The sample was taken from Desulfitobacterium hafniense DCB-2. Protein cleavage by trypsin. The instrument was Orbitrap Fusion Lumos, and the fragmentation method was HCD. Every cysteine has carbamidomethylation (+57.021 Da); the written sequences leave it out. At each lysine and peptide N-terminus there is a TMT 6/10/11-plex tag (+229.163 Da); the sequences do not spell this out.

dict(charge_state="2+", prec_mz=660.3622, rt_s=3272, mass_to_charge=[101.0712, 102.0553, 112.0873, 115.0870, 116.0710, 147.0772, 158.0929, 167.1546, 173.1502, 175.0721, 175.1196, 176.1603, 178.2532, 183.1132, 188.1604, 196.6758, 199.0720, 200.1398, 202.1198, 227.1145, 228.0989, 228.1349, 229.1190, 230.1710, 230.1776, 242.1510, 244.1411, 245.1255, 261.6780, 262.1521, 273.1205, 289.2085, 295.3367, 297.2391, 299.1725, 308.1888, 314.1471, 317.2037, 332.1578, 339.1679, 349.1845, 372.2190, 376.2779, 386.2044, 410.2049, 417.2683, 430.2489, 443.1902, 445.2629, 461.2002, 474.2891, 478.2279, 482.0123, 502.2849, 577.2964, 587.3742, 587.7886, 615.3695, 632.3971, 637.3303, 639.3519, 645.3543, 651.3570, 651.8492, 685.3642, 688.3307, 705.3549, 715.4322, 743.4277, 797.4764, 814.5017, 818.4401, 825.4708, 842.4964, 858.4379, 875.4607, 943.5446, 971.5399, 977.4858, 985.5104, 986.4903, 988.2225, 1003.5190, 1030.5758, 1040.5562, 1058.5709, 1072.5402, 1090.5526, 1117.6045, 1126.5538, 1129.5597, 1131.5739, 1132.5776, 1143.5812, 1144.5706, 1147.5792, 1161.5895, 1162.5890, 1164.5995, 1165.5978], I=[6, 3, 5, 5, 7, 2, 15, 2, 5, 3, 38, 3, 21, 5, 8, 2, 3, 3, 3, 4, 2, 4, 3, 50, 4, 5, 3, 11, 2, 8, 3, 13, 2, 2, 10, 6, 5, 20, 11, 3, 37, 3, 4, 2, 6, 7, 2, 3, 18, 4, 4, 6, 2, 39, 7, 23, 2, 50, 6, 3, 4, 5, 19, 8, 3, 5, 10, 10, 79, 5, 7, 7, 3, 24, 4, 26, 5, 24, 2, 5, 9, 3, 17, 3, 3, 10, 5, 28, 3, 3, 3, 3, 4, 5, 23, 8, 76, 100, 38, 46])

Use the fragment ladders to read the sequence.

The 2+ precursor at m/z 660.3622 corresponds to a neutral mass of 1318.710 Da.

y series | from C-terminus | start H2O + H+ (19.018):
y1 175.1196: +156.1018 = R
y2 262.1521: +87.0325 = S
y3 349.1845: +87.0324 = S
y4 478.2279: +129.0434 = E
y5 577.2964: +99.0685 = V
y6 705.3549: +128.0585 = Q
y7 818.4401: +113.0852 = L/I
y8 875.4607: +57.0206 = G
y9 1003.5190: +128.0583 = Q
Gap between the last y ion and the whole peptide (MH+): 316.20 = S with the terminal +229.16

b series (read from the N-terminus; start 1.007, a proton):
b1 317.2037: +316.1964 = S with the terminal +229.16
b2 445.2629: +128.0592 = Q
b3 502.2849: +57.0220 = G
b4 615.3695: +113.0846 = L/I
b5 743.4277: +128.0582 = Q
b6 842.4964: +99.0687 = V
b7 971.5399: +129.0435 = E
b8 1058.5709: +87.0310 = S
From: last b ion; to: whole peptide (MH+ - H2O); difference: 243.14 = a gap that could be R + S

Matched peptide: SQGLQVESSR. Calculated mass: 1318.704 Da. The masses do not tell L from I, so that choice is not read from the ladders.

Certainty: 0.99
Peak annotations:
y1: 175.12
y2: 262.15
y3: 349.18
y4: 478.23
y5: 577.30
y6: 705.35
y7: 818.44
y8: 875.46
y9: 1003.52
b1: 317.20
b2: 445.26
b3: 502.28
b4: 615.37
b5: 743.43
b6: 842.50
b7: 971.54
b8: 1058.57
y1-NH3: 158.09
y2-H2O: 244.14
y2-NH3: 245.13
y3-NH3: 332.16
y4-NH3: 461.20
y6-NH3: 688.33
y8-NH3: 858.44
y9-H2O: 985.51
y9-NH3: 986.49
b6-NH3: 825.47
b8-H2O: 1040.56
a1: 289.21
a2: 417.27
a3: 474.29
a4: 587.37
a5: 715.43
a6: 814.50
a7: 943.54
a8: 1030.58
precursor-H2O²⁺: 651.36
precursor-NH3²⁺: 651.85
SS-CO internal: 147.08
SS internal: 175.07
QV-CO internal: 200.14
QV internal: 228.13
VE internal: 229.12
LQ internal: 242.15
QGL internal: 299.17
immonium Q: 101.07
immonium E: 102.06
immonium R-NH3: 112.09
whole tag: 230.17